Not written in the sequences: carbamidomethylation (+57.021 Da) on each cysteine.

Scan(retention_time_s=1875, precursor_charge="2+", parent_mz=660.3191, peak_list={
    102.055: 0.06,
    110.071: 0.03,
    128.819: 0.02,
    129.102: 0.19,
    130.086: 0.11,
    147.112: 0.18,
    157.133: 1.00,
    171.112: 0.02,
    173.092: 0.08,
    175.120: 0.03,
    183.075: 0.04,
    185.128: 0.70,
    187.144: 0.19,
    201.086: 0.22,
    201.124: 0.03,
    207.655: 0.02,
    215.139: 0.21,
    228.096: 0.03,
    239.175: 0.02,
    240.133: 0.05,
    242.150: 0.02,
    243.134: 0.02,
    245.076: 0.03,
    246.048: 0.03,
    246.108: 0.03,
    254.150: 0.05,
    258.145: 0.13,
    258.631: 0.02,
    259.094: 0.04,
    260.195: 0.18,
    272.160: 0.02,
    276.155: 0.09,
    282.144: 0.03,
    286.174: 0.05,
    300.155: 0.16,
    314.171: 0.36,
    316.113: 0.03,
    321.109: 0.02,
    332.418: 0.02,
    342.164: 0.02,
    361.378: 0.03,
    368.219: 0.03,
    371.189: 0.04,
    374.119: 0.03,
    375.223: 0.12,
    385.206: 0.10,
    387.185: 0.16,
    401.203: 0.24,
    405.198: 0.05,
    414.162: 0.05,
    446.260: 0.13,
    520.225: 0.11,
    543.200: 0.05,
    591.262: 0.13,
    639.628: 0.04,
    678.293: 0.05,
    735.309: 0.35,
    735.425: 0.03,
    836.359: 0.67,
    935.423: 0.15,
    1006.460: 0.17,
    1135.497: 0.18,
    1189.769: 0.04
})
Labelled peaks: y1 = 147.11; y2 = 276.16; y3 = 405.20; y4 = 520.23; y5 = 591.26; y6 = 678.29; y7 = 735.31; y8 = 836.36; y9 = 935.42; y10 = 1006.46; y11 = 1135.50; b2 = 185.13; b3 = 314.17; b4 = 385.21; y1-18 = 129.10; y1-17 = 130.09; y2-18 = 258.15; y3-18 = 387.19; a2 = 157.13; a3 = 286.17; internal AV = 171.11; internal EA-28 = 173.09; internal EA-18 = 183.08; internal EA = 201.09; internal VT = 201.12; internal IE-28 = 215.14; internal TGS-18 = 228.10; internal IE = 243.13; internal DE = 245.08; internal TGS = 246.11; internal AVT-18 = 254.15; internal EE = 259.09; internal AVT = 272.16; internal EAV-18 = 282.14; internal EAV = 300.16; internal ADE = 316.11; internal DEE = 374.12; internal EAVT = 401.20; E immonium = 102.06
Candidate: AIEAVTGSADEEK
Estimated confidence: 0.99
Mods: none; Calculated mass: 1318.6252 Da; Matched intensity: 84%; Protein: Anaerobic ribonucleoside-triphosphate reductase (HMPREF9195_01533, A0AA87NR67)

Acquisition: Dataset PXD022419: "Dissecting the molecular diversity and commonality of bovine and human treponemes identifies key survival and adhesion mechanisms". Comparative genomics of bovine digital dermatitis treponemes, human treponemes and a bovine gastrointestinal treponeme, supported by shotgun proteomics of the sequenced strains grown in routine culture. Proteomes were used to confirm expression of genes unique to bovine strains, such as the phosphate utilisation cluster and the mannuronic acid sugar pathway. Experimental condition: material: cell pellet. Proteins were proteolysed with trypsin. Measurements were performed with Q Exactive as the instrument.